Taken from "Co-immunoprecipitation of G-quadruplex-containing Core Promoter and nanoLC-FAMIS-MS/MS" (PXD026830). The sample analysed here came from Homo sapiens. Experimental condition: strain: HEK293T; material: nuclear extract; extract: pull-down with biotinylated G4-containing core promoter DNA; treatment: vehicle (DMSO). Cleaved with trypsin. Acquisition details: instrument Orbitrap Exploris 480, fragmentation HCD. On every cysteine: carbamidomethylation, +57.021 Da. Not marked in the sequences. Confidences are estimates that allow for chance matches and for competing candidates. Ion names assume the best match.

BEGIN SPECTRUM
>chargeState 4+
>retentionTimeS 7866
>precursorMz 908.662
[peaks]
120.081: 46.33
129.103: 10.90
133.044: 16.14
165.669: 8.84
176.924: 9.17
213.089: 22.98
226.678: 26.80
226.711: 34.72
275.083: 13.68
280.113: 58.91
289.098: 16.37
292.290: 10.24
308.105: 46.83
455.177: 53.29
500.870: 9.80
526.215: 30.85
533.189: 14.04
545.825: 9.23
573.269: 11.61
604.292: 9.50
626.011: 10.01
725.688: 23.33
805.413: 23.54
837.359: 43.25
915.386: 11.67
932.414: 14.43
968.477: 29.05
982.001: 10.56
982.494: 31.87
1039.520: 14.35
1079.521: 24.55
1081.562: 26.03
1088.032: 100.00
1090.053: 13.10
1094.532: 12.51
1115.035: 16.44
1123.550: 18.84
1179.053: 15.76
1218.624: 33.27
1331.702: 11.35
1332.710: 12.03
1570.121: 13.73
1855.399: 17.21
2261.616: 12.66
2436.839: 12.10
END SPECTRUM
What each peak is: immonium F (120.08), y1-H2O+ (129.10), a1+ (133.04), internal-PD (213.09), internal-NC (275.08), a2+ (280.11), internal-CQ (289.10), b2+ (308.11), b3+ (455.18), b4+ (526.22), internal-PDVFN (573.27), y19+++ (725.69), y7+ (805.41), b7+ (837.36), y8+ (968.48), y17++ (982.00), y18++ (1039.52), y19-NH3++ (1079.52), y9+ (1081.56), y19++ (1088.03), y20-NH3++ (1115.04), y20++ (1123.55), y21-NH3++ (1179.05), y10+ (1218.62), y11+ (1331.70), y11+ iso1 (1332.71)
Candidate peptides: {"CFFAPDVFNCQAPDTGNMEVLHLYGSEEQKK": 0.90}
Modified residues: only the fixed ones
Elemental formula: C159H235N41O51S3
Protein: Acyl-CoA dehydrogenase family member 11 (ACAD11, Q709F0)
Location: 459-489
Observed mass: 3630.619 Da
Order not fixed by the main ion series: C1-F2, P5-V7, F8-Q11, T15-V20, G25-K31